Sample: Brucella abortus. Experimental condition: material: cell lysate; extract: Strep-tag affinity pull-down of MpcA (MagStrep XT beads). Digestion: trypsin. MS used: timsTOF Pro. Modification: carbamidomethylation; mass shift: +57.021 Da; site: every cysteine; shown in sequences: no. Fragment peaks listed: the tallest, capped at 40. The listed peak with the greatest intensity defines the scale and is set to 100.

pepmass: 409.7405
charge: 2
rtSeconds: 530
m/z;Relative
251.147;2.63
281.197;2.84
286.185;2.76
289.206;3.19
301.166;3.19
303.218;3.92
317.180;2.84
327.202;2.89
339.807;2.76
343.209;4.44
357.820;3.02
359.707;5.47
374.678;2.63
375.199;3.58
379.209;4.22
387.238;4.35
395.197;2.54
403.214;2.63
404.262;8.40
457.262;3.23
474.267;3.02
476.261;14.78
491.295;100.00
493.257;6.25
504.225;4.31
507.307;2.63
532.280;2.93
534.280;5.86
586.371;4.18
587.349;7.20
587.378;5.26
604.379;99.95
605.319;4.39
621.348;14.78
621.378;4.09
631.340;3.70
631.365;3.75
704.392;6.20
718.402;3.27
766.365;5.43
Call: DVISTKR - very strong
Modified residues: none | Precursor error: +0.8 ppm | Matched intensity: 63%
Peak annotations: y4 491.295, y5 604.379, y3 404.262, y5-NH3 587.349, y3-NH3 387.238, y5-H2O 586.371, y2 303.218, y4-NH3 474.267, int. STK 317.180, y2-NH3 286.185